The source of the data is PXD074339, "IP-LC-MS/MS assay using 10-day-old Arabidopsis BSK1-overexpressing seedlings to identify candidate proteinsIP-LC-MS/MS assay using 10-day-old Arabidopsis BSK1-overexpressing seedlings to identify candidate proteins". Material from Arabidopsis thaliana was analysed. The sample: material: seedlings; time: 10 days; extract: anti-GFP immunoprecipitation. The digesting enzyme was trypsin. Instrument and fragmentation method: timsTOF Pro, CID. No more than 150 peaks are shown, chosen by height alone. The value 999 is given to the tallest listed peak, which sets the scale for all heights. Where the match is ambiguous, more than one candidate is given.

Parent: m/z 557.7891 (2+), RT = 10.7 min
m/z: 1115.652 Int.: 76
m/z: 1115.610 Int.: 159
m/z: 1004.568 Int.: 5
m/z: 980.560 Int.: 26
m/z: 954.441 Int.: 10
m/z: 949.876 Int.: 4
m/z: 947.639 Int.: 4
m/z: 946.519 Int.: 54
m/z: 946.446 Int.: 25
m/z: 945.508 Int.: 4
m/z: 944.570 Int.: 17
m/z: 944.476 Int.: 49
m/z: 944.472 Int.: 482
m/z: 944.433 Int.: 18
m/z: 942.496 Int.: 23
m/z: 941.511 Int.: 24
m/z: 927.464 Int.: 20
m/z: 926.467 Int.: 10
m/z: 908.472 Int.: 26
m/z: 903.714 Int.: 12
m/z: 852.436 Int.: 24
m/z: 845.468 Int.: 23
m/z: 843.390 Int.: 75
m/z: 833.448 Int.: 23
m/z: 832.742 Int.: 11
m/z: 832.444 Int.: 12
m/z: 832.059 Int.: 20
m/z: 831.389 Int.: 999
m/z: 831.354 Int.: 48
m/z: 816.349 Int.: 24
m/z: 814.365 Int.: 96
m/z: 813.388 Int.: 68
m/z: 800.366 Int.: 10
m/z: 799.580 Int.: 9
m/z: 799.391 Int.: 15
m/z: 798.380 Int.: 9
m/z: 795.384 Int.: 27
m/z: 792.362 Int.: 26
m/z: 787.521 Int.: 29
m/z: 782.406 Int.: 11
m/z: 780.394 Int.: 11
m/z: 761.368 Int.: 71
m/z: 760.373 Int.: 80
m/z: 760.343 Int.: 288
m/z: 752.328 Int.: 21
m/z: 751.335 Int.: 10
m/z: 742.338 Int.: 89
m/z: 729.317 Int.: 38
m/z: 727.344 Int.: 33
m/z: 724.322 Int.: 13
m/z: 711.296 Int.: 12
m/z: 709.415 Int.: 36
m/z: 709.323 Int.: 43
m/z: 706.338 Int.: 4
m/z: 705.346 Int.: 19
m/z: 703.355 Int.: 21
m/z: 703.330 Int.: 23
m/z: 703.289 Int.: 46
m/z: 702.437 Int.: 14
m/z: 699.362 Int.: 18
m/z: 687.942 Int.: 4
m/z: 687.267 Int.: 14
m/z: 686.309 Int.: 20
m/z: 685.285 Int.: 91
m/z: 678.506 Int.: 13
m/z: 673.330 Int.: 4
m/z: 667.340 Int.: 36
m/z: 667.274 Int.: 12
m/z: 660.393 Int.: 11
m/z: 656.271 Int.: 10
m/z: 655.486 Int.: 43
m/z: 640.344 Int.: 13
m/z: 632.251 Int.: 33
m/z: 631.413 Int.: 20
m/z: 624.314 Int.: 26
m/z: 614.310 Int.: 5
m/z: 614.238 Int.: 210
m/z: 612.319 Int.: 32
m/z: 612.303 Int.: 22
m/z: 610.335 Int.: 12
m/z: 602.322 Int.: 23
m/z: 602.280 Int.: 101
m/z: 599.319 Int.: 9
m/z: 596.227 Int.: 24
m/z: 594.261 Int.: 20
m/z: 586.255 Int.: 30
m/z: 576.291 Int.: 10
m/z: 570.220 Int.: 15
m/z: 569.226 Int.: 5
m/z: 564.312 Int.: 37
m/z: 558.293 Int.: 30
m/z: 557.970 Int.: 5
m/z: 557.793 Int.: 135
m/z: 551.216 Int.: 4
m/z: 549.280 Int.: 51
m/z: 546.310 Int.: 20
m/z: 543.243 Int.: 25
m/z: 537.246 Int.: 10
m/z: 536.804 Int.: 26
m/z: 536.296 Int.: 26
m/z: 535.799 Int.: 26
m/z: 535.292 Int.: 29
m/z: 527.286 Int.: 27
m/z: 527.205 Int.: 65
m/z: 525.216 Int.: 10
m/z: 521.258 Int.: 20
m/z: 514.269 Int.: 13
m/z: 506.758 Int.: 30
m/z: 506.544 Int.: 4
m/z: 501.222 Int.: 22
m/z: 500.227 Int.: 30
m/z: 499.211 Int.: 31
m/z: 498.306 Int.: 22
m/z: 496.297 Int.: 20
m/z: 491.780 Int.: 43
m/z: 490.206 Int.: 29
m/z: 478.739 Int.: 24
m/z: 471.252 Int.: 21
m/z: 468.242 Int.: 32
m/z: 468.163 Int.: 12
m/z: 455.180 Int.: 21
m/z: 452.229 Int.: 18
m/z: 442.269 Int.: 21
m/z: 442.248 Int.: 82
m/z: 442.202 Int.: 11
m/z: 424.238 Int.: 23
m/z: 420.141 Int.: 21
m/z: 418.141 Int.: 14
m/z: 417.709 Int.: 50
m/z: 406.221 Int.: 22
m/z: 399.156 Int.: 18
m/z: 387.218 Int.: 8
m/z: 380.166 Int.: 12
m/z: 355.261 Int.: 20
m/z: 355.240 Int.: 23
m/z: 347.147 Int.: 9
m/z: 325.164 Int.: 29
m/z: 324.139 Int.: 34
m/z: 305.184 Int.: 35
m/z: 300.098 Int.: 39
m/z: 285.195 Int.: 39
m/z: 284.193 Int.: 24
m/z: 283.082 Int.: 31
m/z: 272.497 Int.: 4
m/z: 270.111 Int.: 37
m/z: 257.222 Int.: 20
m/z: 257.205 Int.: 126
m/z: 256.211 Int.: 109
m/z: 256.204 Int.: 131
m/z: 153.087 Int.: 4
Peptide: [+57.0215]-ILAGTC[+57.0215]HSAK
Confidence: 85%
Also possible: none close
Elemental formula: C46H79N15O15S
Calculated monoisotopic mass: 1113.5601 Da
Explained intensity: 43%
Cleavages seen: 7 of 9
Observed mass: 1113.564 Da
Order taken from the database: S8-K10
Identified fragments: 305.184 (y3 +SAK) | 442.248 (y4 +H) | 602.280 (y5 +C[+57.0215]) | 703.330 (y6 +T) | 760.343 (y7 +G) | 831.389 (y8 +A) | 944.472 (y9 +L) | 355.240 (b3 +[+57.0215]-ILA) | 673.330 (b6 +GTC[+57.0215]) | 424.238 (y4-H2O) | 686.309 (y6-NH3) | 742.338 (y7-H2O) | 813.388 (y8-H2O) | 814.365 (y8-NH3) | 926.467 (y9-H2O) | 927.464 (y9-NH3) | 256.204 (a2) | 549.280 (precursor-NH3^2+) | 557.793 (precursor^2+) | 558.293 (precursor^2+ isotope)